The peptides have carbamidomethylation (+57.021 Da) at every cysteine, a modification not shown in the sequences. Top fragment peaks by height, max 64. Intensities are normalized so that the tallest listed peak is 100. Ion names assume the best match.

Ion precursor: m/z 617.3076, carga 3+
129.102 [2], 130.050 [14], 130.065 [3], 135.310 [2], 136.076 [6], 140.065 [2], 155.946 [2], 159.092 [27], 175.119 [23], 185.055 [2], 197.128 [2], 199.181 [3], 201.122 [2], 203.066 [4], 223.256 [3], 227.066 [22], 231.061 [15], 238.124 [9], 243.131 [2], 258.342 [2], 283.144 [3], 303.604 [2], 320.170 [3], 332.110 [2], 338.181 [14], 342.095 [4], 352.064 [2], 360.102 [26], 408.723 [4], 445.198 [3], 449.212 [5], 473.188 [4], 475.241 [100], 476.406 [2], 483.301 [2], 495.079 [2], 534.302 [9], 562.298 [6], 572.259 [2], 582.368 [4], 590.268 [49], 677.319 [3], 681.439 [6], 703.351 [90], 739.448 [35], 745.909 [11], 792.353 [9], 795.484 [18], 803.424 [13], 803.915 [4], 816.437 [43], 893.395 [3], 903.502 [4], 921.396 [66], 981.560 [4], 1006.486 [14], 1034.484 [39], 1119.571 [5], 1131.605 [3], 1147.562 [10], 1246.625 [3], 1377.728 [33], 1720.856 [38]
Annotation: 175.119 = y1 +R | 338.181 = y2 +Y | 475.241 = y3 +H | 238.124 = y3++ | 590.268 = y4 +D | 703.351 = y5 +L | 816.437 = y6 +I | 408.723 = y6++ | 1377.728 = y10 | 745.909 = y11++ +I | 803.424 = y12++ +D | 1720.856 = y13 +D | 130.050 = b1 +[Acetyl]-S | 360.102 = b3 +DD | 473.188 = b4 +I | 792.353 = b6 +YR | 921.396 = b7 +E | 1034.484 = b8 +I | 1147.562 = b9 +I | 320.170 = y2-H2O | 572.259 = y4-H2O | 227.066 = b2-H2O | 342.095 = b3-H2O | 332.110 = a3 | 893.395 = a7 | 1006.486 = a8 | 1119.571 = a9 | 203.066 = internal DD-CO | 231.061 = internal DD | 449.212 = internal YRE | 562.298 = internal IYRE | 136.076 = imm Y
Rank 1: [Acetyl]-SDDIYREIILDHYR
Confidence: 99%
Next best: nothing close
Mods: acetylation on the N-terminus | Molecular formula: C82H124N22O27 | Monoisotopic mass: 1848.9006 Da | Error: +0.2 ppm | Explained intensity: 81% | Backbone bonds with an ion: 12 of 13 | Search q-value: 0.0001 | Protein match: SUF system FeS cluster assembly protein (nifU, A0A060HJP3) | Protein positions: 2-15 | Organism: Nitrososphaera viennensis | Measured neutral mass: 1848.901 Da | Order not shown by the fragments: Y5-R6

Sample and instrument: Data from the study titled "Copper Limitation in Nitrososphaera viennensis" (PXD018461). The sample was obtained from Nitrososphaera viennensis EN76. Conditions of this sample: strain: EN76; material: cells; treatment: copper limitation (TETA chelator); time: 13 days; extract: TRIzol protein extract. Proteins were digested with trypsin. Instrument used: Q Exactive Plus. Processing: isotope clusters collapsed and converted to charge 1; other peaks left as measured.